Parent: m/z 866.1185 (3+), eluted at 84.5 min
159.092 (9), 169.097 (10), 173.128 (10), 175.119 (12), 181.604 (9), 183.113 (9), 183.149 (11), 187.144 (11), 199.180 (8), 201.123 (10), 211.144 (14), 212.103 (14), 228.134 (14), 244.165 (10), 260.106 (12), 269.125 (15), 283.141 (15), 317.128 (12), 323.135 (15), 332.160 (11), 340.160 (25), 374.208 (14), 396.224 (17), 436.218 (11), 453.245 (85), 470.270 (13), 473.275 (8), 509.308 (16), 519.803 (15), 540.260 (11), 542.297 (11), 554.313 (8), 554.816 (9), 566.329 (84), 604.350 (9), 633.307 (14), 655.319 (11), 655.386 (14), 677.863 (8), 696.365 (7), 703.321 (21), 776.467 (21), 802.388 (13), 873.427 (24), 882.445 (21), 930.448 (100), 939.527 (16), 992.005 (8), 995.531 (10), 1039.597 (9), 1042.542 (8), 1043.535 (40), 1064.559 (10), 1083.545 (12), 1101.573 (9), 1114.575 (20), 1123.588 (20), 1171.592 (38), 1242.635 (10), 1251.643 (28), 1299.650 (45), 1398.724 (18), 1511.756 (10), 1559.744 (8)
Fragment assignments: PA internal 169.097; y1 175.119; IP-CO internal 183.149; IP internal 211.144; VGA internal 228.134; VC[+57.0215] internal 260.106; b2 269.125; C[+57.0215]VG internal 317.128; b3-NH3 323.135; b3 340.160; PLY internal 374.208; b4-NH3 436.218; b4 453.245; PLYV internal 473.275; y4 540.260; b5 566.329; PLYVC[+57.0215] internal 633.307; y5 703.321; b7 776.467; y6 802.388; y7 873.427; y8 930.448; b8 939.527; y9 1043.535; y10 1114.575; y11 1171.592; y12 1242.635; y13 1299.650; y14 1398.724
Peptide: [+57.0215]-NPALIPLYVC[+57.0215]VGAGAIGAVYYMAR 55%
Measured neutral mass: 2595.334 Da

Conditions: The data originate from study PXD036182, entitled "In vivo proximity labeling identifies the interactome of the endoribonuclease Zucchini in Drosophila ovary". organism=Drosophila melanogaster. Sample details: material: ovary; genotype: transgenic Zucchini-TurboID; treatment: bait: Zucchini-TurboID; extract: streptavidin-enriched biotinylated peptides. Protein cleavage by trypsin. Instrument: Orbitrap Eclipse; fragmentation: HCD.